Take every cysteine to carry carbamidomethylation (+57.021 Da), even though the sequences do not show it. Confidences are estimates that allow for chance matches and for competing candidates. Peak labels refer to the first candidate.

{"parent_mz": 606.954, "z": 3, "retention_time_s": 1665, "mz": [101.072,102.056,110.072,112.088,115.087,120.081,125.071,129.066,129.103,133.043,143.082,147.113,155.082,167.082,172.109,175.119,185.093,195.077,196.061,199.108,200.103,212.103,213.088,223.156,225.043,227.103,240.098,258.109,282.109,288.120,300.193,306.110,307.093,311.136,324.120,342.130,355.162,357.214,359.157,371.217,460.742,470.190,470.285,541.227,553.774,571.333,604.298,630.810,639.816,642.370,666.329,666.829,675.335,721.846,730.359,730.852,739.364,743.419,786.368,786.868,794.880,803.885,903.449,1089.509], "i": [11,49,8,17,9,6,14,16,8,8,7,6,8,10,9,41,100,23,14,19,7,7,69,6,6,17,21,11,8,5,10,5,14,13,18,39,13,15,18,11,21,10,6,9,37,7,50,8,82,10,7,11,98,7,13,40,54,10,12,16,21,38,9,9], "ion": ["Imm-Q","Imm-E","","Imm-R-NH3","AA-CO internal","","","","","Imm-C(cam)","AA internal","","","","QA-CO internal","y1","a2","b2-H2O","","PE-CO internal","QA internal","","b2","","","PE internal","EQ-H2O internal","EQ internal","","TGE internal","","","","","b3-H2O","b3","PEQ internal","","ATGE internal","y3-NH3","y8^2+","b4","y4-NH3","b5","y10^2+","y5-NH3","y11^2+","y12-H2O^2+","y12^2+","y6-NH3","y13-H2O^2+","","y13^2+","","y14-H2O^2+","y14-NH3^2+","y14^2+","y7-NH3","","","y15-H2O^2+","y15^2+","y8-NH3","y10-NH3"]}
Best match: DPEQAATGECTATVGRR
P(correct): 99%
Mods: only the fixed ones; Formula: C71H119N25O29S; Monoisotopic mass: 1817.8326 Da; Intensity explained: 83%; Backbone bonds with an ion: 8 of 16; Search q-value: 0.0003; Precursor neutral mass: 1817.840 Da

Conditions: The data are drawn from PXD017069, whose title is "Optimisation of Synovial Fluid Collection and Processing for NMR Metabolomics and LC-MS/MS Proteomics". This sample is of Equus caballus origin. Conditions of this sample: material: synovial fluid; digestion: Lys-C then trypsin. Digestion was done with trypsin. MS instrument: Q Exactive.